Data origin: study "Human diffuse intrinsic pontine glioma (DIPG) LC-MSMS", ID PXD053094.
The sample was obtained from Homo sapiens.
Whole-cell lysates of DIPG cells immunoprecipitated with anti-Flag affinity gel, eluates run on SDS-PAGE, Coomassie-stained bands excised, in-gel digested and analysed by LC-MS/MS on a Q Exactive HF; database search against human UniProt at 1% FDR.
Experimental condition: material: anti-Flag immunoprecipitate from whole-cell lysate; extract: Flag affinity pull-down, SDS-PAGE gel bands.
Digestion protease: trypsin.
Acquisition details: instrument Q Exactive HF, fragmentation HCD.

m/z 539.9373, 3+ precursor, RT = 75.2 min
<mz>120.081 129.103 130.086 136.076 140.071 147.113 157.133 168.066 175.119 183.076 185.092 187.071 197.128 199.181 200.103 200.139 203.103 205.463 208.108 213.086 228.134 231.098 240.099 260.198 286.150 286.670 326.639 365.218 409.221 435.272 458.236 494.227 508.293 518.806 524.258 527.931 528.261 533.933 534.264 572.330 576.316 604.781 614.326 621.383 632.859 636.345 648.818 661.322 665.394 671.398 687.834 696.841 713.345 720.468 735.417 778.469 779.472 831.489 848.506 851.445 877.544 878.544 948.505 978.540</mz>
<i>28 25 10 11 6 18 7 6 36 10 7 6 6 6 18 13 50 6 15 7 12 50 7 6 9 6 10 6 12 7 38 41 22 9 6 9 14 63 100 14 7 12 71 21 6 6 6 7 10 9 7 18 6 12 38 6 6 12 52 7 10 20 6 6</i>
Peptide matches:
#1 QPAIISQLDPVNER + a calcium ion in place of two protons (+37.947 Da) (site open) (0.40)
Precursor neutral mass: 1616.790 Da
Fragment assignments:
m/z 534.264: precursor-17^3
m/z 614.326: y(5)
m/z 533.933: precursor-18^3
m/z 175.119: y(1)
m/z 696.841: y(12)^2
m/z 208.108: b(2)-18
m/z 604.781: y(10)^2
m/z 286.150: y(2)-18
m/z 687.834: y(12)-18^2
m/z 661.322: y(11)^2